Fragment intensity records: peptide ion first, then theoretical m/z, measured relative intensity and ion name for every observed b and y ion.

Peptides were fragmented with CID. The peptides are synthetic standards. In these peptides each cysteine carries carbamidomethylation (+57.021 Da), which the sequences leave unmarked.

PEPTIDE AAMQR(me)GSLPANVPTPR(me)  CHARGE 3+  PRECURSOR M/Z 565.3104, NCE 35
242.648[0.05] [y4(2+)] 286.187[0.02] [y2] 349.203[0.01] [y6(2+)] 387.235[0.01] [y3] 415.221[0.04] [b8(2+)] 433.248[0.32] [y8(2+)]
463.747[0.03] [b9(2+)] 484.288[0.80] [y4] 489.790[0.04] [y9(2+)] 499.266[0.08] [b10(2+)] 556.287[0.13] [b11(2+)] 583.356[0.05] [y5]
605.822[1.00] [b12(2+)] 697.399[0.06] [y6] 710.905[0.01] [y13(2+)] 716.351[0.01] [b7] 768.436[0.01] [y7] 829.435[0.19] [b8]
865.489[0.06] [y8] 997.525[0.01] [b10] 1111.568[0.01] [b11] 1210.636[0.03] [b12]

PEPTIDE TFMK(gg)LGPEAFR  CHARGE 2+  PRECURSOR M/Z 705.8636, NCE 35
249.123[0.06] [b2] 322.187[0.09] [y2] 380.164[0.03] [b3] 393.224[0.08] [y3] 396.707[0.01] [b6(2+)] 445.234[0.02] [b7(2+)]
516.285[0.13] [y8(2+)] 522.267[0.02] [y4] 545.273[0.03] [b9(2+)] 581.805[0.56] [y9(2+)] 618.808[0.03] [b10(2+)] 619.320[0.39] [y5]
622.302[0.25] [b4] 655.340[0.06] [y10(2+)] 676.341[1.00] [y6] 735.386[0.45] [b5] 789.425[0.53] [y7] 792.407[0.18] [b6]
1018.503[0.05] [b8] 1031.563[0.12] [y8] 1089.540[0.06] [b9] 1162.604[0.08] [y9] 1236.608[0.06] [b10]

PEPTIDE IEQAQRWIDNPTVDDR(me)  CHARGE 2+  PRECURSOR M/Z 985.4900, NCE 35
304.162[0.07] [y2] 570.288[0.01] [b5] 619.305[0.03] [y5] 700.849[0.01] [y11(2+)] 716.357[0.04] [y6] 726.389[0.01] [b6]
830.400[0.75] [y7] 864.427[0.10] [y14(2+)] 912.469[0.01] [b7] 945.427[0.05] [y8] 1025.553[0.03] [b8] 1058.511[0.02] [y9]
1140.580[1.00] [b9] 1244.591[0.03] [y10] 1254.623[0.07] [b10] 1551.791[0.03] [b13] 1666.818[0.24] [b14] 1781.845[0.12] [b15]

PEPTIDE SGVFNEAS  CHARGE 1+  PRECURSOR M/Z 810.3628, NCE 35
244.129[0.03] [b3] 391.198[0.07] [b4] 420.173[0.08] [y4] 505.241[0.11] [b5] 567.241[0.16] [y5] 634.283[0.61] [b6]
666.309[0.03] [y6] 705.320[1.00] [b7] 723.331[0.02] [y7]

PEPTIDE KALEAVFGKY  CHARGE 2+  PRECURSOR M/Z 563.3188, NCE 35
182.081[0.16] [y1] 200.139[0.05] [b2] 310.176[0.16] [y2] 313.223[0.09] [b3] 367.198[0.28] [y3] 407.211[0.03] [y7(2+)]
442.266[0.21] [b4] 463.753[0.06] [y8(2+)] 472.782[0.16] [b9(2+)] 499.271[0.02] [y9(2+)] 513.303[0.21] [b5] 514.266[0.59] [y4]
612.372[0.96] [b6] 613.334[0.42] [y5] 684.372[0.43] [y6] 759.440[0.99] [b7] 813.414[0.28] [y7] 816.461[1.00] [b8]
926.498[0.54] [y8] 944.556[0.48] [b9] 997.535[0.76] [y9]

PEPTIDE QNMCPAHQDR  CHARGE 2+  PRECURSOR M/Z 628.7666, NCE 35
374.149[0.30] [b3] 418.204[0.10] [y3] 442.196[0.20] [y7(2+)] 507.716[0.60] [y8(2+)] 555.263[0.30] [y4] 564.737[0.40] [y9(2+)]
723.353[1.00] [y6] 839.329[0.10] [b7] 883.384[0.20] [y7] 1082.414[0.10] [b9]

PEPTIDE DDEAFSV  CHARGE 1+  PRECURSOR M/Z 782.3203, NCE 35
352.187[0.04] [y3] 360.104[0.03] [b3] 423.224[0.03] [y4] 431.141[0.15] [b4] 552.266[0.26] [y5] 578.209[0.73] [b5]
665.241[1.00] [b6] 667.293[0.18] [y6]